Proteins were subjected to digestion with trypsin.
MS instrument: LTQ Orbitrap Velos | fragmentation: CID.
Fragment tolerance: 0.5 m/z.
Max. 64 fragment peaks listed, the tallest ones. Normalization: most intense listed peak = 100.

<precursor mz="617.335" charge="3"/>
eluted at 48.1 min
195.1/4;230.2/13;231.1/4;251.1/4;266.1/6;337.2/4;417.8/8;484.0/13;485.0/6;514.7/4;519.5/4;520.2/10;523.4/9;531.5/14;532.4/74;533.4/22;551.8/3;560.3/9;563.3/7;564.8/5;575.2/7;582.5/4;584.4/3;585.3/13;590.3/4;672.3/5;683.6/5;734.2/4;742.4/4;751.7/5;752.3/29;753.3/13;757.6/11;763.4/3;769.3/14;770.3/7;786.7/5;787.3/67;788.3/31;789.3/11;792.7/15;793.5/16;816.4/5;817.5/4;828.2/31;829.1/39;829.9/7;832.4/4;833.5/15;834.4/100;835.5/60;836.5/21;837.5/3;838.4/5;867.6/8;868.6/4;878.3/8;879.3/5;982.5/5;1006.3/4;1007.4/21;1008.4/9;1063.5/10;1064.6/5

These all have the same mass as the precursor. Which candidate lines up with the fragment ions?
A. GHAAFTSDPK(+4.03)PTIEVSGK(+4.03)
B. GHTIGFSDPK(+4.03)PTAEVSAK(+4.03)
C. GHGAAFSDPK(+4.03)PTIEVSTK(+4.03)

Select A (GHAAFTSDPK(+4.03)PTIEVSGK(+4.03)). b and y ions with a match: 17 for A, 2 for B and 3 for C.

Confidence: 0.99
Explained peaks: 195.1 is b2, 266.1 is b3, 337.2 is b4, 417.8 is y8++, 484.0 is y9++, 532.4 is y10++, 585.3 is b6, 672.3 is b7, 757.6 is y14++, 769.3 is b8-H2O or b15-H2O++, 787.3 is b8, 788.3 is b8 13C, 792.7 is y15++, 816.4 is y8-H2O, 828.2 is y16++, 834.4 is y8, 835.5 is y8 13C, 1063.5 is y10, 1064.6 is y10 13C